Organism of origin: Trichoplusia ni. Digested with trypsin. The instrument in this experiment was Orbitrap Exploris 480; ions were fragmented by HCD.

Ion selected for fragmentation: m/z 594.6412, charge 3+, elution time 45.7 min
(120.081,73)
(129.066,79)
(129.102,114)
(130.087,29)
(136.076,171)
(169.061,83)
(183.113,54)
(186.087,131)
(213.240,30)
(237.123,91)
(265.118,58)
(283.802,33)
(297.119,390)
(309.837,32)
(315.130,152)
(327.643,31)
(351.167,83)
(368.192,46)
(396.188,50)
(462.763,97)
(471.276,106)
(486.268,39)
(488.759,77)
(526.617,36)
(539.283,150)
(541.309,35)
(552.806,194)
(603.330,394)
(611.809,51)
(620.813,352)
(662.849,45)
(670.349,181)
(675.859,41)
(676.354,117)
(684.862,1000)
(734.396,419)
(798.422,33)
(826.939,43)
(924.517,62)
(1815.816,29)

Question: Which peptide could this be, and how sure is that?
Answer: EGQVYTYPAQRWRK, 99%

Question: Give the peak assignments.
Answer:
  129.10 y1-H2O
  130.09 y1-NH3
  136.08 Imm-Y
  169.06 b2-H2O
  186.09 internal-GQ
  237.12 internal-YT-CO
  265.12 internal-YT
  297.12 b3-H2O
  315.13 b3
  396.19 b4-H2O
  462.76 y7-NH3²⁺
  471.28 y7²⁺
  552.81 y8²⁺
  603.33 y9²⁺
  675.86 y10-H2O²⁺
  676.35 y10-NH3²⁺
  684.86 y10²⁺
  734.40 y11²⁺
  798.42 y12²⁺
  826.94 y13²⁺
  924.52 y7-NH3

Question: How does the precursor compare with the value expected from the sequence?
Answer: By calculation the m/z is 594.6409, which means an error of +0.5 ppm.

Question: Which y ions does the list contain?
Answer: y7, y8, y9, y10, y11, y12 and y13.

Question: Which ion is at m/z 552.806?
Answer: m/z 552.806 is identified as y8²⁺, representing the last 8 residues (YPAQRWRK), charge 2+.

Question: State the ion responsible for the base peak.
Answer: The peak at m/z 684.862 is y10²⁺: the last 10 residues (YTYPAQRWRK), charge 2+.